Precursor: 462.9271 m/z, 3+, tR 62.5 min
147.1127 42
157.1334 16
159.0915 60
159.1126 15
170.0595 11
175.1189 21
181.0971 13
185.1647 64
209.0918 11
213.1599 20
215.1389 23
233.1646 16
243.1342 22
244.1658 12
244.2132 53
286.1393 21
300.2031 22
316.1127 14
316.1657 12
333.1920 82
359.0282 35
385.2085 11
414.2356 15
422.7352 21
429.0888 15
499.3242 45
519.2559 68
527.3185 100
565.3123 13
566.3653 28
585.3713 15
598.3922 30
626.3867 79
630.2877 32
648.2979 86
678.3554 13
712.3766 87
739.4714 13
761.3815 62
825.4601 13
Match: KLDGIVLEGEWK (secure)
Mods: none
Elemental formula: C64H103N15O19
Monoisotopic mass: 1385.7555 Da
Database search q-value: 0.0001
Protein match: Calpain large subunit domain III containing protein (EHI_146330, C4M9C0)
Taxon: Entamoeba histolytica
Neutral mass: 1385.759 Da
Order not fixed by the main ion series: K1-G4, G9-E10
Fragment matches:
527.3185,b5
648.2979,y5
333.1920,y2
626.3867,b6
519.2559,y4
185.1647,internal IV-CO
761.3815,y6
159.0915,imm(W)
499.3242,a5
147.1127,y1
630.2877,y5-H2O
598.3922,a6
215.1389,internal LE-CO
243.1342,internal LE
286.1393,internal LDG
213.1599,internal IV
414.2356,b4
316.1127,internal EGE
739.4714,b7
316.1657,y2-NH3
385.2085,internal DGIV

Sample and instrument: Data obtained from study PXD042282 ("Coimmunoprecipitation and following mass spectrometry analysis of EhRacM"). The sample originates from Entamoeba histolytica HM-1:IMSS. Experimental condition: strain: HM-1:IMSS; material: trophozoites; genotype: empty vector (pEhEx-HA mock); treatment: DSP crosslinking; medium: BIS medium; extract: anti-HA co-immunoprecipitation eluate. Cleaved with trypsin. The mass spectrometer used for acquisition was Orbitrap Fusion Lumos.